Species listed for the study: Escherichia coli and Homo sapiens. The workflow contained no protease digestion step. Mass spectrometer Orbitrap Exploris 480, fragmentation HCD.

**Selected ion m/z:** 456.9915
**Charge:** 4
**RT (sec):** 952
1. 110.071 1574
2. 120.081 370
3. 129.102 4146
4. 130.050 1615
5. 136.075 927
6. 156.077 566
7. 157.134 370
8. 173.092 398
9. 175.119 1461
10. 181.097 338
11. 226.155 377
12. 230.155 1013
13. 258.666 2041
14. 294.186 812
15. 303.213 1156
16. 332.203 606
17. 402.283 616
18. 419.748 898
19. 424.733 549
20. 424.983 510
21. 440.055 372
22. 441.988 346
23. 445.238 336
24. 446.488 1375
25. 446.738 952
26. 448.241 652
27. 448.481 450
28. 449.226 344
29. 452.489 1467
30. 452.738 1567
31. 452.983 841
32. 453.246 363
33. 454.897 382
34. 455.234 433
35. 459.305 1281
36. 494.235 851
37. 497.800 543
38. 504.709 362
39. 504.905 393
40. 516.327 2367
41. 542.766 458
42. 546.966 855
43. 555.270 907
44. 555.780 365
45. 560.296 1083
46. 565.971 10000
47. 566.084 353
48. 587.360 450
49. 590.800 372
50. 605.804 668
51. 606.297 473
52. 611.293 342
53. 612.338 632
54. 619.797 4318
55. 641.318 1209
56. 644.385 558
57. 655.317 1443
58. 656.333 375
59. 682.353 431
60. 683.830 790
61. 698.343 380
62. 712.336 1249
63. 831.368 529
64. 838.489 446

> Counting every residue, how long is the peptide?
18 amino acid residues.

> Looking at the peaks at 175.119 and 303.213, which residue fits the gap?
Peak-to-peak difference 128.094; matches lysine (K), residue mass 128.095.

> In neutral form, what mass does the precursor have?
The value is 1823.937 Da, the product of (m/z − 1.00728) and 4.

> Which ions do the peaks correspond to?
175.119: y1 +R; 303.213: y2 +K; 402.283: y3 +V; 459.305: y4 +G; 230.155: y4^2; 516.327: y5 +G; 258.666: y5^2; 587.360: y6 +A; 294.186: y6^2; 644.385: y7 +G; 838.489: y9 +PP; 419.748: y9^2; 497.800: y10^2 +R; 332.203: y10^3; 612.338: y12^2 +ND; 546.966: y16^3; 565.971: y17^3 +G; 424.733: y17^4; 130.050: b1 +(ac)-S; 831.368: b8; 494.235: b9^2 +R; 542.766: b10^2 +P; 619.797: b12^2 +PG; 655.317: b13^2 +A; 683.830: b14^2 +G; 712.336: b15^2 +G; 611.293: b12-NH3^2; 452.489: p-H2O^4; 452.738: p-NH3^4; 424.983: y17^4 isotope

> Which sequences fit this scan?
(ac)-SGTRASNDRPPGAGGVKR [0.99]